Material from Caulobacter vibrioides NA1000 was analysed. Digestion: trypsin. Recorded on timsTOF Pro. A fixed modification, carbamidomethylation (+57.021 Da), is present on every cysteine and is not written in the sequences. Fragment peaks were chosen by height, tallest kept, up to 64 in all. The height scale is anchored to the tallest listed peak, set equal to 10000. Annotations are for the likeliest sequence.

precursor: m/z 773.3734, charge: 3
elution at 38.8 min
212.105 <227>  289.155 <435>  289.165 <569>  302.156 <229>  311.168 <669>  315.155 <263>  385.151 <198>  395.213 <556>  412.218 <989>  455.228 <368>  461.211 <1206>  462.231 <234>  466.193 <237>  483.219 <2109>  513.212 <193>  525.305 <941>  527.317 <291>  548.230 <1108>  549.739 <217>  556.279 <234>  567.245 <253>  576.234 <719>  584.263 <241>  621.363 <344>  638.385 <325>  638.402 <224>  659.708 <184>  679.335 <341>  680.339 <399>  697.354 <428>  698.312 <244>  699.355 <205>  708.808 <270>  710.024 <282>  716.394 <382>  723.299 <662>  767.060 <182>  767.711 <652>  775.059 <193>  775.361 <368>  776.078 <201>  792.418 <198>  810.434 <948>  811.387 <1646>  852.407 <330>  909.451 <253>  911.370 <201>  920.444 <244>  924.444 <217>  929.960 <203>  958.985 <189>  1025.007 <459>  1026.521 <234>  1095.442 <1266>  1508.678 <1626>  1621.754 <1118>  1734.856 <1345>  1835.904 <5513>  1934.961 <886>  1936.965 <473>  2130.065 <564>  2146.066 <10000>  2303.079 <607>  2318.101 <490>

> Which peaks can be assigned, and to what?
  289.17 y2 +NR
  461.21 y4 +GD
  576.23 y5 +N(+0.98)
  723.30 y6 +F
  911.37 y8 +GM
  1095.44 y10 +PS
  548.23 y10^2+
  698.31 y13^2+ +DGK
  1508.68 y14 +I
  1621.75 y15 +L
  811.39 y15^2+
  1734.86 y16 +I
  1835.90 y17 +T
  1934.96 y18 +V
  1025.01 y19^2+ +N
  2146.07 y20 +P
  483.22 b5
  584.26 b6 +T
  697.35 b7 +I
  810.43 b8 +L
  909.45 y17-H2O^2+
  958.99 y18-H2O^2+
  466.19 b5-NH3
  567.25 b6-NH3
  679.34 b7-H2O
  792.42 b8-H2O
  920.44 b18-H2O^2+
  455.23 a5
  767.71 precursor-NH3^3+
  2318.10 precursor
  212.11 int(PN)
  412.22 int(PNVT)
  525.31 int(PNVTI)
  638.39 int(PNVTIL)

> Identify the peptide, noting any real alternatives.
  GDPNVTILIDGKPSGMFN(+0.98)GDNR | 0.99